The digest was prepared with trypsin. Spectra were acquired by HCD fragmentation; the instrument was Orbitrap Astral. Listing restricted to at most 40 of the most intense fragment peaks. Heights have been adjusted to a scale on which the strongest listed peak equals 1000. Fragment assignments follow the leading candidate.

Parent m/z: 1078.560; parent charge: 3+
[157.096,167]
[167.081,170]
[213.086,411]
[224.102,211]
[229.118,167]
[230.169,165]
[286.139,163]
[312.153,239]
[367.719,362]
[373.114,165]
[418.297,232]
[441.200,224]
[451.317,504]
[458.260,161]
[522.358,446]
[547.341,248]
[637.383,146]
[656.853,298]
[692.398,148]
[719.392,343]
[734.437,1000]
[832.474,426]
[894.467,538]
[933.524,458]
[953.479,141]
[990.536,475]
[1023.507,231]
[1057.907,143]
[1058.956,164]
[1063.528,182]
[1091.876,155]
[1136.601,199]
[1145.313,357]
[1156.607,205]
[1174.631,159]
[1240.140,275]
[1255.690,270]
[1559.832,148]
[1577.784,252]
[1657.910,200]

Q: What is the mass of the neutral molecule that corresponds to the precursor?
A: Neutral mass = 3 × (m/z − 1.00728) = 3232.658 Da.

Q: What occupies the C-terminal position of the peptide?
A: Lysine (K)

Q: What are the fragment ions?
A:
y1	451.317
y2	522.358
y3	637.383
y4	734.437
y4(2+)	367.719
y5	894.467
y6	1023.507
y7	1136.601
b1	418.297
b2	547.341
b4	719.392
b5	832.474
b6	933.524
b7	990.536
b9	1174.631
b14	1657.910
b9-H2O	1156.607
b10-H2O	1255.690
internal VG	157.096
internal PD	213.086
internal DL	229.118
internal GDL	286.139
internal VPD	312.153
internal EVPD	441.200

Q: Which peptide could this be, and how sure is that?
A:
  (tmtpro)-LEGDLTGPSVGVEVPDVELEC(cam)PDAK(tmtpro), confident, 99%

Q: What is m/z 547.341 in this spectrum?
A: m/z 547.341 = b2; the first 2 residues (LE), charge 1+.

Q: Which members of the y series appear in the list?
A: y1, y2, y3, y4, y5, y6 and y7.

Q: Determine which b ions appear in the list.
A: b1, b2, b4, b5, b6, b7, b9 and b14.